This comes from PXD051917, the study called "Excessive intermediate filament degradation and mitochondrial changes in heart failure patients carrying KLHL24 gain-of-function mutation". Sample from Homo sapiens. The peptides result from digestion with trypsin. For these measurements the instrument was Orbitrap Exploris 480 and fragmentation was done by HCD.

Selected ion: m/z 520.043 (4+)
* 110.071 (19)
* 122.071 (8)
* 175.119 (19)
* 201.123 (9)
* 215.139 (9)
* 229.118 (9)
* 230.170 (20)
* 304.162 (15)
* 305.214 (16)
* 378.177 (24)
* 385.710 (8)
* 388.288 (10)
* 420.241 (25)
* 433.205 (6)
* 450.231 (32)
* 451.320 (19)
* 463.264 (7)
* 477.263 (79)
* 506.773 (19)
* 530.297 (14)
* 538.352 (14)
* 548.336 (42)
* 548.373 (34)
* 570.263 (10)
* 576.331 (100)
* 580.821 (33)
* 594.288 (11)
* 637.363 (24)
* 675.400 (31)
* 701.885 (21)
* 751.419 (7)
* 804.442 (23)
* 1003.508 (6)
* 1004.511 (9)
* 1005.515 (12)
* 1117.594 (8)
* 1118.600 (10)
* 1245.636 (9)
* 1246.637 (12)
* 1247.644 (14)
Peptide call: (tmtpro)-DGVVEITGK(tmtpro)HEER (prob. 99%)
PTMs: a TMTpro tag on the N-terminus and a TMTpro tag on K9; Theoretical neutral mass: 2076.1461 Da; Explained intensity: 64%; Species: Homo sapiens; Measured neutral mass: 2076.143 Da
Peaks accounted for:
576.33 b3+
477.26 b2+
548.34 a3+
580.82 y7++
675.40 b4+
420.24 b1+
637.36 y8++
804.44 b5+
701.89 y9++
110.07 imm. H
175.12 y1+
305.21 whole tag
304.16 y2+
530.30 y6++
570.26 y4+
201.12 int VE-CO
229.12 int VE
215.14 int IT
751.42 y10++
433.21 y3+